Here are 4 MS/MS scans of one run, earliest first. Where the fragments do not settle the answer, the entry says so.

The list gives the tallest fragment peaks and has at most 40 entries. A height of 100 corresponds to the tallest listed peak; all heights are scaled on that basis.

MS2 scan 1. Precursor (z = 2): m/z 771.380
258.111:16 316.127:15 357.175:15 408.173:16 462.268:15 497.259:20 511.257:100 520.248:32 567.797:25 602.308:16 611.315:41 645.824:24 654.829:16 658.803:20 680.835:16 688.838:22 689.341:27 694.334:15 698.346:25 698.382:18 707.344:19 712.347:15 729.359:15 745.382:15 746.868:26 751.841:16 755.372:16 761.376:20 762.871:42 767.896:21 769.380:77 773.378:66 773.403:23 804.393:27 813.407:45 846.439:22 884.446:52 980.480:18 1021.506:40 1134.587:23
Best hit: RLLEGEDAHLSSSQ
Estimated confidence: secure, 99%
PTMs: none | Chemical formula: C63H104N20O25 | Theoretical neutral mass: 1540.7481 Da | Bond coverage: 8 of 13 | Stretches of unproven order: R1-E6
Ion assignments:
y(4): 408.173
b(9)++: 511.257
b(10)++: 567.797
b(11)-H2O++: 602.308
b(11)++: 611.315
b(12)-H2O++: 645.824
b(12)++: 654.829
b(13)-H2O++: 689.341
b(13)++: 698.346
b(6): 698.382
y(7): 729.359
precursor-NH3++: 762.871
b(7): 813.407
b(8): 884.446
b(9): 1021.506
b(10): 1134.587

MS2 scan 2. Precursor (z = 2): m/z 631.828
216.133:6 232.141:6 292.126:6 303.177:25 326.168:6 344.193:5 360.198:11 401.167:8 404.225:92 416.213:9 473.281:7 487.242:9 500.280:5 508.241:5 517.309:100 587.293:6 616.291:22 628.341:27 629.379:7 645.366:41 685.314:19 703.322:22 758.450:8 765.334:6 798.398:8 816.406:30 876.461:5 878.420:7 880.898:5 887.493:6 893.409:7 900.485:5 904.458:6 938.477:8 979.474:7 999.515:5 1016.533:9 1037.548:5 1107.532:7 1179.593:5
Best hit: GFSANSARLPGVS
Estimated confidence: uncertain, 55%
Not ruled out: other - uncertain, 45%
Ion assignments:
b(3): 292.126
y(9): 900.485
b(9): 904.458

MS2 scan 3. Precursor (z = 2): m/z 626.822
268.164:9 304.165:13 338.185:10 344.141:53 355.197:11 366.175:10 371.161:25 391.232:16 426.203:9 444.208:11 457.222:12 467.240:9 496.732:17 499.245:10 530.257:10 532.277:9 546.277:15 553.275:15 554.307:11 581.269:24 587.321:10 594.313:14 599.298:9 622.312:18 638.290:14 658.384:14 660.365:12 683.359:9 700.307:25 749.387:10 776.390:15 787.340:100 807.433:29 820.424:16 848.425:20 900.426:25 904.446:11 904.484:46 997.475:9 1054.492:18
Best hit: VVGPISGADLHGM
Estimated confidence: secure, 99%
PTMs: none | Chemical formula: C54H89N15O17S | Theoretical neutral mass: 1251.6282 Da | Bond coverage: 7 of 12 | Stretches of unproven order: G7-D9, H11-M13
Ion assignments:
int GPI: 268.164
y(3): 344.141
int GPIS: 355.197
int DLH: 366.175
y(4): 457.222
y(10)++: 499.245
y(7): 700.307
y(8): 787.340
y(9): 900.426
y(10): 997.475
y(11): 1054.492

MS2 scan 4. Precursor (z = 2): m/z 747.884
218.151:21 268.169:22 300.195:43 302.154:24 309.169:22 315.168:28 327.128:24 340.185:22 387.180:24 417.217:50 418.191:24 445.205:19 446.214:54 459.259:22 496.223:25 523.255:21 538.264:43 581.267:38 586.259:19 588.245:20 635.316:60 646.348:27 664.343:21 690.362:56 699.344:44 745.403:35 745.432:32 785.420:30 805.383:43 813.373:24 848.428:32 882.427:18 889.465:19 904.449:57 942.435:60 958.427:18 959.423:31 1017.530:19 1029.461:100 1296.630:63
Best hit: VVGPISGADLHGMLE
Estimated confidence: probable, 90%
PTMs: none | Chemical formula: C65H107N17O21S | Theoretical neutral mass: 1493.7548 Da | Bond coverage: 5 of 14 | Stretches of unproven order: G3-I5, G7-D9, H11-E15
Ion assignments:
int GML: 302.154
y(5): 586.259
y(6): 699.344
y(9): 942.435
y(10): 1029.461
y(13): 1296.630

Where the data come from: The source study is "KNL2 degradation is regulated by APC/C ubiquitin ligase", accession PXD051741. Sampled organism(s): Arabidopsis thaliana. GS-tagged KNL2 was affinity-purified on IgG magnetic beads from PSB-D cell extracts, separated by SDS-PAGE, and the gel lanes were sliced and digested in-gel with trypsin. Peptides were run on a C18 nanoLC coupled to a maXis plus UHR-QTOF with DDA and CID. The sample: extract: IgG bead affinity purification, in-gel tryptic digest. The peptides come from proteins digested with trypsin. Acquired on maXis.